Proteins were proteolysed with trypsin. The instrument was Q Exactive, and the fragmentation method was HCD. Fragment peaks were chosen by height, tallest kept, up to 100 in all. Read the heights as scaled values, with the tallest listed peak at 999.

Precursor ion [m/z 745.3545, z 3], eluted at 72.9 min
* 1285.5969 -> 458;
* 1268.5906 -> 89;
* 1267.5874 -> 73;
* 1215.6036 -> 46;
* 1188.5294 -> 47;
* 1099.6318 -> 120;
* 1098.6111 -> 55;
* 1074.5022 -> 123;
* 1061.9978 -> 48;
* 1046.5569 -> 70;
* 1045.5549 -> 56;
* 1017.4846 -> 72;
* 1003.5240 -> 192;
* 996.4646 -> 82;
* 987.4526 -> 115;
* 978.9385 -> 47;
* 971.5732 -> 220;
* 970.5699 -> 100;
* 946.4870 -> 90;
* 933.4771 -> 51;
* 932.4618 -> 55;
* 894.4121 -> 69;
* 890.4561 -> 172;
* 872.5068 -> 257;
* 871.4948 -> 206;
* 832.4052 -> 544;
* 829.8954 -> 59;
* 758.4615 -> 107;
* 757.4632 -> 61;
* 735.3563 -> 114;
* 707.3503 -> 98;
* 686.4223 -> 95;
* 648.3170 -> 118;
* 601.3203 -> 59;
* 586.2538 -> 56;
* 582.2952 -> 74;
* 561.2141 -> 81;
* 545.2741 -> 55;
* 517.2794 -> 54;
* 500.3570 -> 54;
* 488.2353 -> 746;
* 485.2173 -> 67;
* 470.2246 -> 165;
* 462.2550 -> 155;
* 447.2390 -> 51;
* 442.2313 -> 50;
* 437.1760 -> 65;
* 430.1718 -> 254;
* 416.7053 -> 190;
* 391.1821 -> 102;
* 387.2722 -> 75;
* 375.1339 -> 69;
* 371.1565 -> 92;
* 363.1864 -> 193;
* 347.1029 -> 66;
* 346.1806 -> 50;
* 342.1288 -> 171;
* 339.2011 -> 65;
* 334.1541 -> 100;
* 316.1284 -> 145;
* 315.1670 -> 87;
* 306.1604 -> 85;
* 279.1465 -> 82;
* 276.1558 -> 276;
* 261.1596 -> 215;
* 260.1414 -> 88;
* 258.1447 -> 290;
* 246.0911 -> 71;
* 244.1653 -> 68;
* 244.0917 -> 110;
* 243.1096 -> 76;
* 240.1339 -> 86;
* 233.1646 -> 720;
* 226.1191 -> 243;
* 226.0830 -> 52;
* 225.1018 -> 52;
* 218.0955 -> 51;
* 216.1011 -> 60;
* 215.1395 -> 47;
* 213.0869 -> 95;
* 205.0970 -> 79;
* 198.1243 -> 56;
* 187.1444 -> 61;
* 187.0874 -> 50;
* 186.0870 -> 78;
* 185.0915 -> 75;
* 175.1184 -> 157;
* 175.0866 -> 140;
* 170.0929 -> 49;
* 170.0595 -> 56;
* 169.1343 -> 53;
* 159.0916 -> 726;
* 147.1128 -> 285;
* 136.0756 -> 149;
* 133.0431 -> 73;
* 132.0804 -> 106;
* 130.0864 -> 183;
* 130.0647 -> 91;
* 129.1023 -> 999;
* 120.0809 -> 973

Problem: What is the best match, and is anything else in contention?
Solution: IFWENMKPNGGGAPSGEVSEK [very high]

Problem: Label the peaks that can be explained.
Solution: y1 at 147.1128, y2 at 276.1558, y3 at 363.1864, y4 at 462.2550, y6 at 648.3170, y7 at 735.3563, y8 at 832.4052, y8 2+ at 416.7053, y11 at 1017.4846, y12 at 1074.5022, y14 at 1285.5969, y15 2+ at 707.3503, y17 2+ at 829.8954, y18 2+ at 894.4121, y19 2+ at 987.4526, b2 at 261.1596, b3 at 447.2390, y1-H2O at 129.1023, y1-NH3 at 130.0864, y2-H2O at 258.1447, y14-H2O at 1267.5874, y19-NH3 2+ at 978.9385, a2 at 233.1646, internal PS at 185.0915, internal GGA at 186.0870, internal NM-CO at 218.0955, internal EN-H2O at 226.0830, internal GAP at 226.1191, internal GGGA at 243.1096, internal EN at 244.0917, internal NM at 246.0911, internal MK at 260.1414, internal FW-CO at 306.1604, internal WE at 316.1284, internal FW at 334.1541, internal PSGE at 371.1565, internal ENM at 375.1339, internal WEN at 430.1718, internal PSGEV at 470.2246, internal WENM at 561.2141, immonium F at 120.0809, immonium W at 159.0916, y14-H2O iso1 at 1268.5906
Probably mixed in: KADMVMTLIPDEK (2+), giving b3 at 315.1670, y3 at 391.1821, y4 at 488.2353, b5 at 545.2741, y5 at 601.3203, y8 at 946.4870, b9 at 1003.5240, y9 at 1045.5549, b11 at 1215.6036